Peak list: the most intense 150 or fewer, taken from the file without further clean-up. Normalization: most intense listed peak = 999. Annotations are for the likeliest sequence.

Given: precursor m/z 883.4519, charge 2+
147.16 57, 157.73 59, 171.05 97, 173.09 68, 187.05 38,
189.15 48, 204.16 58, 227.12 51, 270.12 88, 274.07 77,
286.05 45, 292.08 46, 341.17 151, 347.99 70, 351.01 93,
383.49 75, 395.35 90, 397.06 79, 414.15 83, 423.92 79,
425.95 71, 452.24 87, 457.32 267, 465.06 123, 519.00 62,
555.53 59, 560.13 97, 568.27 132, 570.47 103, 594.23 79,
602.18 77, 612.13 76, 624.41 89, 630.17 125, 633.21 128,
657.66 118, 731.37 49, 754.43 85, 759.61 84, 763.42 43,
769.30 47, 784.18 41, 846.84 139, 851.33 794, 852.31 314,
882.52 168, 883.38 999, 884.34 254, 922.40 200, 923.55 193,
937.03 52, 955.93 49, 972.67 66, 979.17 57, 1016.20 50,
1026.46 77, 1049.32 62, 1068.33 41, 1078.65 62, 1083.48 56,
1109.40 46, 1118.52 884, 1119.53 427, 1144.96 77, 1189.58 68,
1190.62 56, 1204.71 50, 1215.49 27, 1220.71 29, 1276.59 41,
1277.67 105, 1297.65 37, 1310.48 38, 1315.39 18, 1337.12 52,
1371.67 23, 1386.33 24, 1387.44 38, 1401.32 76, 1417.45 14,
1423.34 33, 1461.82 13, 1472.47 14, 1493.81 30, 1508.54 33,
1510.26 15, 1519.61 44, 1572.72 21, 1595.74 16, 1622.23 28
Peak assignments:
| m/z | ion |
|---|---|
| 147.16 | y1 +K |
| 457.32 | y5 |
| 754.43 | y8 +PAE |
| 851.33 | y9 +P |
| 922.40 | y10 +A |
| 1118.52 | y12 +PV |
| 1189.58 | y13 +A |
| 1276.59 | y14 +S |
| 173.09 | b2 +TA |
| 274.07 | b3 +T |
| 1109.40 | b12 |
| 568.27 | y6-H2O |
| 630.17 | b7-H2O |
| 560.13 | y12^2 or b6-NH3 |
| 852.31 | y9 13C |
| 1119.53 | y12 13C |
| 1190.62 | y13 13C |
Call: TATSESAPVAPPAEPAAAK, almost certain
Precursor error: -0.1 ppm
Bond coverage: 11 of 18
Protein: Histone H1B-like (LOC121393615, A0A8J1KP87)
Organism: Xenopus laevis
Measured neutral mass: 1764.889 Da

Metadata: The sample derives from Xenopus laevis. Sample details: material: egg extract; extract: biotinylated H3.3 N-terminal tail peptide pull-down, streptavidin beads. The sample was digested using trypsin. Setup: Orbitrap Fusion, HCD. Fragment masses are of low resolution, good to about 0.5 m/z.